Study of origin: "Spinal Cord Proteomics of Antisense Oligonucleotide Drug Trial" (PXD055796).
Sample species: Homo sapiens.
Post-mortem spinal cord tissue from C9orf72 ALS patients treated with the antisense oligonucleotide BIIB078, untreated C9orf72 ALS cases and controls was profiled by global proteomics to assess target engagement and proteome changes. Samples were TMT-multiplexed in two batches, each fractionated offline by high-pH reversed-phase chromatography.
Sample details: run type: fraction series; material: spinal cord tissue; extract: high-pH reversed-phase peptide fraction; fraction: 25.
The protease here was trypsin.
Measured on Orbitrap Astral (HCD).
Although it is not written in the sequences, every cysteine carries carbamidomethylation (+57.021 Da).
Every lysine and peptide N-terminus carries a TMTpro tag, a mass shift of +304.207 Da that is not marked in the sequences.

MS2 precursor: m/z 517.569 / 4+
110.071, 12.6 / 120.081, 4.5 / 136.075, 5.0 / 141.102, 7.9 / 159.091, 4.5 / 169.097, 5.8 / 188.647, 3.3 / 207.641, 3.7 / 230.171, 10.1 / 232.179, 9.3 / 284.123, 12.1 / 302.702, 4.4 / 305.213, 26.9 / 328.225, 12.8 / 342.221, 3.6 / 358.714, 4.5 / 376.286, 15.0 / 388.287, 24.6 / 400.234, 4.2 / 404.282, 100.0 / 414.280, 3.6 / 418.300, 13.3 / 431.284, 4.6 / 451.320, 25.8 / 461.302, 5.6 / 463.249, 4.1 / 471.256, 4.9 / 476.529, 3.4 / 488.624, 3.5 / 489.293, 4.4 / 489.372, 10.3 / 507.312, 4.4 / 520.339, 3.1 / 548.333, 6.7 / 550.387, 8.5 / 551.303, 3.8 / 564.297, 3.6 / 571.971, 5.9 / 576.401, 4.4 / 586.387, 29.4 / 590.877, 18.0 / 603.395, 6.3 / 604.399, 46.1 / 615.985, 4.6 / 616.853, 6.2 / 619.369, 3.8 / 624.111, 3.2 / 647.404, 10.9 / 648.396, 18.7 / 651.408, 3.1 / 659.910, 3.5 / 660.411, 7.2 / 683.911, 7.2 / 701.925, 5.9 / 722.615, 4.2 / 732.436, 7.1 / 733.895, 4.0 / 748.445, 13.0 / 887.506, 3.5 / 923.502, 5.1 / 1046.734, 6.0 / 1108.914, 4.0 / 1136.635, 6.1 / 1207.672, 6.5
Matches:
#1 VLSPADKTN[-17.0265]VK (75%)
Observed mass: 2066.247 Da
Peak identities: int(PA-CO) (141.102); int(PA) (169.097); int(PAD) (284.123); intact tag (305.213); a_1 (376.286); b_1 (404.282); y_1 (451.320); y_8(3+) (488.624); a_2 (489.372); int(DK-CO) (520.339); int(DK) (548.333); y_2 (550.387); a_3 (576.401); b_3-H2O (586.387); y_5(2+) (590.877); b_3 (604.399); int(ADK) (619.369); y_3 (647.404); y_6(2+) (648.396); b_7-H2O(2+) (651.408); b_7(2+) (660.411); y_7(2+) (683.911); b_8-H2O(2+) (701.925); y_8(2+) (732.436); y_4 (748.445); b_6 (887.506)